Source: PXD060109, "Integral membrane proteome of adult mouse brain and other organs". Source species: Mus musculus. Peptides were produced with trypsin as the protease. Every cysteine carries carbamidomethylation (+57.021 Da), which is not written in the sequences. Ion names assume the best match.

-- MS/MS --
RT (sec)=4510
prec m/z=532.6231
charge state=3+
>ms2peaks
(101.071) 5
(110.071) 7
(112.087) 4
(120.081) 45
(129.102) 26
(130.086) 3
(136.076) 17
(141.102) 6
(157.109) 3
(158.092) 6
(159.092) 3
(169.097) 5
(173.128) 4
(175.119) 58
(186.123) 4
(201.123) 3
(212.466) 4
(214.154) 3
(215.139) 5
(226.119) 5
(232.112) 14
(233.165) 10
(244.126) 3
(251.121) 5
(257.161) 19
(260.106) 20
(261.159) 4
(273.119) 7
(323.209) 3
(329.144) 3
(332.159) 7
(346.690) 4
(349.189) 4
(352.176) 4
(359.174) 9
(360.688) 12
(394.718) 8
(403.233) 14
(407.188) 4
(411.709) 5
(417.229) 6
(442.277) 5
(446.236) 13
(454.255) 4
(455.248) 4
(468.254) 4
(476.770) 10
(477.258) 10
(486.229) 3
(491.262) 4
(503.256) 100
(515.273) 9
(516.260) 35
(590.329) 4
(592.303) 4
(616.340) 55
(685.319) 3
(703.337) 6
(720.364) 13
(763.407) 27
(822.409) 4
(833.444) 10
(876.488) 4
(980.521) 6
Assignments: imm Q = 101.071; imm R-NH3 = 112.087; imm Y = 136.076; y1-H2O = 157.109; y1-NH3 = 158.092; y1 = 175.119; b2 = 215.139; b6-NH3++ = 352.176; b6++ = 360.688; b7++ = 417.229; b6-NH3 = 703.337; b6 = 720.364; y6 = 763.407; b7 = 833.444; y7 = 876.488
Top candidate: TLDAYRLYLQSPR
Confidence in the match: 85%
Formula: C72H114N20O21
Calculated mass: 1594.8467 Da
Explained intensity: 25%
Bonds covered: 4 of 12